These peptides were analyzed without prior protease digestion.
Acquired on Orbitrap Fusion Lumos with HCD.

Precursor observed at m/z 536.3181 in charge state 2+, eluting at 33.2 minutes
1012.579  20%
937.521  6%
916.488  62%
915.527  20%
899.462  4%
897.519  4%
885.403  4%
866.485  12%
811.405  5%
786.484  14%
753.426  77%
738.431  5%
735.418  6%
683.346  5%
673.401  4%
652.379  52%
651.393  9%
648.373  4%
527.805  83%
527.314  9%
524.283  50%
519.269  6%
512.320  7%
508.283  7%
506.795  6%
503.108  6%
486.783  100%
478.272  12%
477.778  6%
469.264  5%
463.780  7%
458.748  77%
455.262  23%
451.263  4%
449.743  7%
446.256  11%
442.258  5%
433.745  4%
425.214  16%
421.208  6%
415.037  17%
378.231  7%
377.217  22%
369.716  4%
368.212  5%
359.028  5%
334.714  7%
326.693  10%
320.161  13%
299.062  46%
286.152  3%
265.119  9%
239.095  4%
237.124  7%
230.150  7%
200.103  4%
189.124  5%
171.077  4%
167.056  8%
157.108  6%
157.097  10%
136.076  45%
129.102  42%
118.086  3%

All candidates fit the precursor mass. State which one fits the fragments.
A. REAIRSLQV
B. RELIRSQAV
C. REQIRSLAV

Answer: B, RELIRSQAV.

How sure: 99%
Marked peaks:
118.086: y1
189.124: y2
673.401: y6
786.484: y7
915.527: y8
286.152: b2
512.320: b4
334.714: b5²⁺
378.231: b6²⁺
442.258: b7²⁺
477.778: b8²⁺
897.519: y8-H2O
651.393: b5-NH3
738.431: b6-NH3
369.716: b6-NH3²⁺
866.485: b7-NH3
433.745: b7-NH3²⁺
937.521: b8-NH3
469.264: b8-NH3²⁺
527.314: prec-H2O²⁺
527.805: prec-NH3²⁺